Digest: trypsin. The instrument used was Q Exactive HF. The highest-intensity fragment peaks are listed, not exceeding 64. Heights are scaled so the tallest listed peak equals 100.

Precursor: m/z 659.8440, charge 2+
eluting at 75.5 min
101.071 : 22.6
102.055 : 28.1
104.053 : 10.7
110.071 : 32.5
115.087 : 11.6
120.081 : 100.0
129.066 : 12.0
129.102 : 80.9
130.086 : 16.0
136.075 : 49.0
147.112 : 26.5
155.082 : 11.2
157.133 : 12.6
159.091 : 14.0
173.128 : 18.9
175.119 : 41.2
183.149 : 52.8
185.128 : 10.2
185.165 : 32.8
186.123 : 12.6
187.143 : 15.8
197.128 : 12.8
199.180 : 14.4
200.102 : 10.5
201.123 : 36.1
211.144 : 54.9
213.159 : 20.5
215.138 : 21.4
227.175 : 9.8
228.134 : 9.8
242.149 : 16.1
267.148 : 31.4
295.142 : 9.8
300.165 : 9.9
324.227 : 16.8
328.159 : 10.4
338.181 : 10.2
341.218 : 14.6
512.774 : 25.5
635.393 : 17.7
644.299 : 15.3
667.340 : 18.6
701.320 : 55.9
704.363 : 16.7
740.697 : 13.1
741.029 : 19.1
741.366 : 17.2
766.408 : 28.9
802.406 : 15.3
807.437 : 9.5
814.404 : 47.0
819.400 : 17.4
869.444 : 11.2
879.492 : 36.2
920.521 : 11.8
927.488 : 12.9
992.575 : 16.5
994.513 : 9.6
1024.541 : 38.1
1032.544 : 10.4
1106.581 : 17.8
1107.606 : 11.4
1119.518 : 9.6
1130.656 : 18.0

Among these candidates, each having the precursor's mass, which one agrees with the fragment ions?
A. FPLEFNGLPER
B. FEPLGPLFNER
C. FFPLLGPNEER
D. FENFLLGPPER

Candidate C. Looking at matched b and y ions, we get 1 for A, 1 for B, 8 for C and 1 for D.

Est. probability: 99%
Peak assignments:
| m/z | ion |
|---|---|
| 175.119 | y1 |
| 644.299 | y5 |
| 701.320 | y6 |
| 814.404 | y7 |
| 927.488 | y8 |
| 1024.541 | y9 |
| 512.774 | y9^2 |
| 295.142 | b2 |
| 267.148 | a2 |
| 324.227 | int. PLL |
| 102.055 | imm E |
| 120.081 | imm F |